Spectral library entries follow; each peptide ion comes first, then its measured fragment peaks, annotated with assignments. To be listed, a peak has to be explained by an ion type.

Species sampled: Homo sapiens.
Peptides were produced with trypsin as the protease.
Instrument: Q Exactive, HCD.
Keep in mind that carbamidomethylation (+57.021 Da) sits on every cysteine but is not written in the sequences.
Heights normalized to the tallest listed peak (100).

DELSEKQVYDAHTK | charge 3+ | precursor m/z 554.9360
110.072 <50> (imm(H))
116.072 <6> (y2-NH3^2)
129.103 <100> (y1-H2O)
130.087 <13> (y1-NH3)
136.076 <62> (imm(Y))
147.113 <18> (y1)
217.083 <92> (a2)
230.149 <6> (y2-H2O)
245.077 <78> (b2)
248.162 <14> (y2)
286.149 <6> (y5^2)
310.152 <7> (internal AHT)
324.132 <6> (internal DAH)
367.210 <11> (y3-H2O)
385.224 <11> (y3)
438.253 <11> (y4-H2O)
456.261 <23> (y4)
473.240 <6> (internal SEKQ)
553.279 <8> (y5-H2O)
571.288 <18> (y5)
716.338 <6> (y6-H2O)
734.355 <22> (y6)
833.418 <17> (y7)
944.453 <10> (y8-NH3)
Confidence: 99%